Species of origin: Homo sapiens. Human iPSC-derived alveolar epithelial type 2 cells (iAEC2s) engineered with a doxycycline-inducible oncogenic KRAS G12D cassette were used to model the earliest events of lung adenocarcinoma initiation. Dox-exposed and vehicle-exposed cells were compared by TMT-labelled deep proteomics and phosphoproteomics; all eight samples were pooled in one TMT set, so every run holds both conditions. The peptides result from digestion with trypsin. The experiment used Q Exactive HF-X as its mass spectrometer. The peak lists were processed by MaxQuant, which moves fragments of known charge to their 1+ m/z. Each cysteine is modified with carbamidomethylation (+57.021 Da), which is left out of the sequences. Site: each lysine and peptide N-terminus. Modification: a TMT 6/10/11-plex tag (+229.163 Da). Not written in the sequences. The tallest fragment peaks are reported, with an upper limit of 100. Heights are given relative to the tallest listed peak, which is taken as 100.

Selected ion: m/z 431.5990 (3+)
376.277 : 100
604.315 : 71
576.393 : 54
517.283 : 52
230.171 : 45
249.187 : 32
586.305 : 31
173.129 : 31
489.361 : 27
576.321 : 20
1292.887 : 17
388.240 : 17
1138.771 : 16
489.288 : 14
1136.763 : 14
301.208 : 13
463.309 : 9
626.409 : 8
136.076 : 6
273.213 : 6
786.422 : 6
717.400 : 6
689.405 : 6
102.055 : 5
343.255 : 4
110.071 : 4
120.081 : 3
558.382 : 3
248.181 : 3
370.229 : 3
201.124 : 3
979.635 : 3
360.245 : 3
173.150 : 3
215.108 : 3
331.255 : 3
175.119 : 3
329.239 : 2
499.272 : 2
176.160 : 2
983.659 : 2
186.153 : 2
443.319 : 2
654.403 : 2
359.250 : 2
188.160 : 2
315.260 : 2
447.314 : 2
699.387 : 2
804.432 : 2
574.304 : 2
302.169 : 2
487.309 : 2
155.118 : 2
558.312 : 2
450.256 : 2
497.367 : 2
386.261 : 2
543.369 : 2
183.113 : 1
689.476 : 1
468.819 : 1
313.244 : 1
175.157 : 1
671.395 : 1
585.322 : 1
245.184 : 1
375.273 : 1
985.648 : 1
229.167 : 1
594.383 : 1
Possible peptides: {"ASESISLK": "very high"}
Mods: only the fixed ones
Formula: C51[13C]8H103N11[15N]2O18
Mass error: -0.1 ppm
Share of listed intensity explained: 75%
Cleavages seen: 7 of 7
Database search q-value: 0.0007
Precursor neutral mass: 1291.775 Da
Residues whose order the peaks leave open: none
Fragment matches: 376.277 (y1), 489.361 (y2), 245.184 (y2++), 576.393 (y3), 689.476 (y4), 301.208 (b1), 388.240 (b2), 517.283 (b3), 604.315 (b4), 717.400 (b5), 804.432 (b6), 359.250 (y1-NH3), 558.382 (y3-H2O), 370.229 (b2-H2O), 499.272 (b3-H2O), 586.305 (b4-H2O), 699.387 (b5-H2O), 786.422 (b6-H2O), 273.213 (a1), 360.245 (a2), 489.288 (a3), 576.321 (a4), 689.405 (a5), 173.129 (int(SI-CO)), 183.113 (int(SI-H2O)), 201.124 (int(SI)), 102.055 (E immonium), 230.171 (cleaved tag)